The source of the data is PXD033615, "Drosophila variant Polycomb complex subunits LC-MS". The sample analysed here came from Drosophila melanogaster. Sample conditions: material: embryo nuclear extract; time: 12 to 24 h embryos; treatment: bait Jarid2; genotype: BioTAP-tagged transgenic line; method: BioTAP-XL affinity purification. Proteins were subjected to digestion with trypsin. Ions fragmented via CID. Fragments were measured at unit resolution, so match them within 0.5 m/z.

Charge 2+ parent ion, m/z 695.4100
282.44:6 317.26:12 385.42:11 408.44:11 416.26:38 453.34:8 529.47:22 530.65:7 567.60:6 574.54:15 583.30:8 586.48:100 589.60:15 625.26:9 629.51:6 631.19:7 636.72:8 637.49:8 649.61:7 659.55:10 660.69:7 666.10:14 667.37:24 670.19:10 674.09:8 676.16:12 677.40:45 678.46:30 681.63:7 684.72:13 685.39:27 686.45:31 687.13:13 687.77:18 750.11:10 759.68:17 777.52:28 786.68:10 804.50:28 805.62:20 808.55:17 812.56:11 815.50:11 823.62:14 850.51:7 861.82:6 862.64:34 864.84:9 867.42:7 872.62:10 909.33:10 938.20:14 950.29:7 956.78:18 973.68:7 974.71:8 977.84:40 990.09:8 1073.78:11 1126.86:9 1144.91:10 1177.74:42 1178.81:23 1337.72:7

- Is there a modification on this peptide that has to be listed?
  The answer is no.

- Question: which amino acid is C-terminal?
  Arginine, R.

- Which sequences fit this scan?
    LVSLDYLGIVAAR: firm

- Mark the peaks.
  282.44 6 b3-H2O
317.26 12 y3
385.42 11 a4
408.44 11 unassigned
416.26 38 y4
453.34 8 unassigned
529.47 22 y5
530.65 7 y5 M+1
567.60 6 unassigned
574.54 15 unassigned
583.30 8 unassigned
586.48 100 y6
589.60 15 y11++
625.26 9 unassigned
629.51 6 unassigned
631.19 7 unassigned
636.72 8 unassigned
637.49 8 unassigned
649.61 7 unassigned
659.55 10 unassigned
660.69 7 unassigned
666.10 14 unassigned
667.37 24 unassigned
670.19 10 unassigned
674.09 8 unassigned
676.16 12 unassigned
677.40 45 unassigned
678.46 30 unassigned
681.63 7 y7-H2O
684.72 13 unassigned
685.39 27 unassigned
686.45 31 p-H2O++
687.13 13 unassigned
687.77 18 unassigned
750.11 10 unassigned
759.68 17 unassigned
777.52 28 unassigned
786.68 10 unassigned
804.50 28 b7
805.62 20 unassigned
808.55 17 unassigned
812.56 11 unassigned
815.50 11 unassigned
823.62 14 unassigned
850.51 7 unassigned
861.82 6 unassigned
862.64 34 y8
864.84 9 unassigned
867.42 7 unassigned
872.62 10 unassigned
909.33 10 unassigned
938.20 14 unassigned
950.29 7 unassigned
956.78 18 unassigned
973.68 7 unassigned
974.71 8 b9
977.84 40 y9
990.09 8 unassigned
1073.78 11 b10
1126.86 9 unassigned
1144.91 10 unassigned
1177.74 42 y11
1178.81 23 y11 M+1
1337.72 7 unassigned

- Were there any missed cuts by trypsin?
  The peptide contains none.

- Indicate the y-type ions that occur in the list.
  y3, y4, y5, y6, y8, y9 and y11.

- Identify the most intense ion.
  You are looking at y6 at m/z 586.48, which corresponds to the last 6 residues (GIVAAR), charge 1+.